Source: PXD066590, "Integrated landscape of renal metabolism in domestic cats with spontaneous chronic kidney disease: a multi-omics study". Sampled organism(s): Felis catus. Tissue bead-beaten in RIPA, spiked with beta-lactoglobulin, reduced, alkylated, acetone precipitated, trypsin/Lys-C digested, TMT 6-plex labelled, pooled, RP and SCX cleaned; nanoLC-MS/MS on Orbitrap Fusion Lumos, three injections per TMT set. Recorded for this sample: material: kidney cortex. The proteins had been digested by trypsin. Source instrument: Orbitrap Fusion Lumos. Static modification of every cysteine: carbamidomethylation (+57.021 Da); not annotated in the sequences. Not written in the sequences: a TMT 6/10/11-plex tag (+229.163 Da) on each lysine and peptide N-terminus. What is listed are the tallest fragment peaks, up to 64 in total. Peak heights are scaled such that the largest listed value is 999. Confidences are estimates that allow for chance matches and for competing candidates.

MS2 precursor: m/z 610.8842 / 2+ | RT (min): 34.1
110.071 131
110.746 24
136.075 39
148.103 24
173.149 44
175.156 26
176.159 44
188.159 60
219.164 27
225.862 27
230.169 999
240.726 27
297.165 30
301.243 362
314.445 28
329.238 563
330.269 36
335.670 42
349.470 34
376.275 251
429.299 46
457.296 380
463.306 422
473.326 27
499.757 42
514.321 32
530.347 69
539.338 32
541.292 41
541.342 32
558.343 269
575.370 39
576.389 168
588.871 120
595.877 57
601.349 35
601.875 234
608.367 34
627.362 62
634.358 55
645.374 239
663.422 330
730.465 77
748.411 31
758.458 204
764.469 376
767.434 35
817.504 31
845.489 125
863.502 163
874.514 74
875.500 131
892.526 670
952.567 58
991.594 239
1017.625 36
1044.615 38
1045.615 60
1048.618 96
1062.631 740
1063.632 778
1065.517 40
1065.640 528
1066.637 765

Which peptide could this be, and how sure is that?
VQTSISK
Probability: 99%

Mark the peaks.
tag ion 230.169 | a1+ 301.243 | b1+ 329.238 | y1+ 376.275 | a2+ 429.299 | b2+ 457.296 | y2+ 463.306 | a3+ 530.347 | b3+ 558.343 | y3+ 576.389 | parent-H2O++ 601.875 | b4-H2O+ 627.362 | b4+ 645.374 | y4+ 663.422 | a5+ 730.465 | b5+ 758.458 | y5+ 764.469 | b6+ 845.489 | y6-H2O+ 874.514 | y6-NH3+ 875.500 | y6+ 892.526

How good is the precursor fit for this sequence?
The error is -0.3 ppm, given a calculated m/z of 610.8844.

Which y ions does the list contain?
y1, y2, y3, y4, y5 and y6.

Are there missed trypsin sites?
The peptide contains none.